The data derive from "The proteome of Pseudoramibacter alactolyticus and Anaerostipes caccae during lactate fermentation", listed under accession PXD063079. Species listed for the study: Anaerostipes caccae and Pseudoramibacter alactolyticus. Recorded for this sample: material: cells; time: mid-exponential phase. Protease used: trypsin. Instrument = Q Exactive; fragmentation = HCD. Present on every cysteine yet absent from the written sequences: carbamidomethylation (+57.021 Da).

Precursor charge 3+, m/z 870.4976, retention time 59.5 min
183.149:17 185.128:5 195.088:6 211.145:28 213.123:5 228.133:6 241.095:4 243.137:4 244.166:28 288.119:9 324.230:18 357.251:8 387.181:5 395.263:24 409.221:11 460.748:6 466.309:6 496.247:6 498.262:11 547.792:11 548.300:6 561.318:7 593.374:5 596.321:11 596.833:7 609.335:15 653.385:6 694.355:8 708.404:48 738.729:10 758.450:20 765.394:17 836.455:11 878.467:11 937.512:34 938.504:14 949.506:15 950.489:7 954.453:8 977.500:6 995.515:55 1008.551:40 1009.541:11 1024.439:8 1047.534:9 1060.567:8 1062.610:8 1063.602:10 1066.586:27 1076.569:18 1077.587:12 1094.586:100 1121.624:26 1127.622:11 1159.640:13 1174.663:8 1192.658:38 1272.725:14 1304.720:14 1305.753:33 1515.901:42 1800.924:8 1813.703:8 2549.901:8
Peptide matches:
- HGTISLVTEGVPIIAIATQDHVLPK - 99%
PTMs: none | Molecular formula: C118H197N31O35 | Theoretical neutral mass: 2608.4588 Da | Intensity explained: 78% | Cleavages seen: 19 of 24 | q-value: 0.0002 | Taxon: Anaerostipes caccae
Identified fragments:
1094.586 → b11
995.515 → b10
708.404 → b7
1515.901 → y14
1008.551 → y9
1192.658 → y11
937.512 → y8
1305.753 → y12
244.166 → y2
211.145 → PI internal
1066.586 → a11
1121.624 → y10
395.263 → PIIA internal
758.450 → y14^2
1076.569 → b11-H2O
324.230 → PII internal
183.149 → PI-CO internal
609.335 → b6
1304.720 → b13
938.504 → b9
1077.587 → b21^2
836.455 → y7
547.792 → b11^2
498.262 → b10^2
409.221 → b4
596.321 → b12^2
288.119 → TEG internal
1174.663 → y11-H2O
357.251 → y3
596.833 → y11^2
561.318 → y10^2
977.500 → b10-H2O
460.748 → b9-H2O^2
195.088 → b2
496.247 → b5
653.385 → y12^2
593.374 → y5
185.128 → IA internal